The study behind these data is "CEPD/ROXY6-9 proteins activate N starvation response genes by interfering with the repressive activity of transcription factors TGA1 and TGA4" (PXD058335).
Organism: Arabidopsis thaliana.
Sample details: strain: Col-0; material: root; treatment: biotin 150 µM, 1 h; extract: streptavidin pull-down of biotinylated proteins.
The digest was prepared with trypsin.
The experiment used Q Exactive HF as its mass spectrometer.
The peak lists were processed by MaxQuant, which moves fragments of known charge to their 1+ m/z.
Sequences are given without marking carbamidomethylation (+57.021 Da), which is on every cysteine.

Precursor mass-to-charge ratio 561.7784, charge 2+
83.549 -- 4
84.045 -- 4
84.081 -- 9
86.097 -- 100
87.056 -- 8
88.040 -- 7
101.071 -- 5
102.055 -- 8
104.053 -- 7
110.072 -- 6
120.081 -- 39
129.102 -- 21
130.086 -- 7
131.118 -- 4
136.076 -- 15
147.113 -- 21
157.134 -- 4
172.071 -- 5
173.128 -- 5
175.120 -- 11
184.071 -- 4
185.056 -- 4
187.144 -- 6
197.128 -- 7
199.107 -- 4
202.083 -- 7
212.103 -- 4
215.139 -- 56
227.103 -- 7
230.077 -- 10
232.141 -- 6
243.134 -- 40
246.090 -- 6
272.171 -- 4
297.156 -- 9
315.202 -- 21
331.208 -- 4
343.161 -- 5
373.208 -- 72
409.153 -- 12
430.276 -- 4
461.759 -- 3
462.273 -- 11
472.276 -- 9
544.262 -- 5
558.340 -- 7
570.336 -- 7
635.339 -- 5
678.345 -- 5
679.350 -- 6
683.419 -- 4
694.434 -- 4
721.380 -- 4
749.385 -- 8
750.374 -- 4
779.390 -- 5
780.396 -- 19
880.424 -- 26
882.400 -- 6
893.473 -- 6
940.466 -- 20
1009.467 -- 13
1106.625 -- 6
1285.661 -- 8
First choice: LEMNYVPEK
Confidence: very strong, 99%
Mods: none | Bond coverage: 7 of 8 | Precursor neutral mass: 1121.542 Da | Stretches of unproven order: P7-E8
Fragment ions:
83.549 -- 4 = unassigned
84.045 -- 4 = immonium E-H2O
84.081 -- 9 = immonium K-NH3
86.097 -- 100 = immonium L/I
87.056 -- 8 = immonium N
88.040 -- 7 = unassigned
101.071 -- 5 = unassigned
102.055 -- 8 = immonium E
104.053 -- 7 = immonium M
110.072 -- 6 = unassigned
120.081 -- 39 = unassigned
129.102 -- 21 = y1-H2O
130.086 -- 7 = y1-NH3
131.118 -- 4 = unassigned
136.076 -- 15 = immonium Y
147.113 -- 21 = y1
157.134 -- 4 = unassigned
172.071 -- 5 = unassigned
173.128 -- 5 = unassigned
175.120 -- 11 = unassigned
184.071 -- 4 = unassigned
185.056 -- 4 = unassigned
187.144 -- 6 = unassigned
197.128 -- 7 = int. VP
199.107 -- 4 = int. PE-CO
202.083 -- 7 = unassigned
212.103 -- 4 = unassigned
215.139 -- 56 = a2
227.103 -- 7 = int. PE
230.077 -- 10 = unassigned
232.141 -- 6 = unassigned
243.134 -- 40 = b2
246.090 -- 6 = int. MN
272.171 -- 4 = unassigned
297.156 -- 9 = unassigned
315.202 -- 21 = unassigned
331.208 -- 4 = unassigned
343.161 -- 5 = unassigned
373.208 -- 72 = y3
409.153 -- 12 = int. MNY
430.276 -- 4 = unassigned
461.759 -- 3 = unassigned
462.273 -- 11 = unassigned
472.276 -- 9 = y4
544.262 -- 5 = unassigned
558.340 -- 7 = unassigned
570.336 -- 7 = unassigned
635.339 -- 5 = y5
678.345 -- 5 = unassigned
679.350 -- 6 = unassigned
683.419 -- 4 = unassigned
694.434 -- 4 = unassigned
721.380 -- 4 = unassigned
749.385 -- 8 = y6
750.374 -- 4 = unassigned
779.390 -- 5 = unassigned
780.396 -- 19 = unassigned
880.424 -- 26 = y7
882.400 -- 6 = unassigned
893.473 -- 6 = unassigned
940.466 -- 20 = unassigned
1009.467 -- 13 = y8
1106.625 -- 6 = unassigned
1285.661 -- 8 = unassigned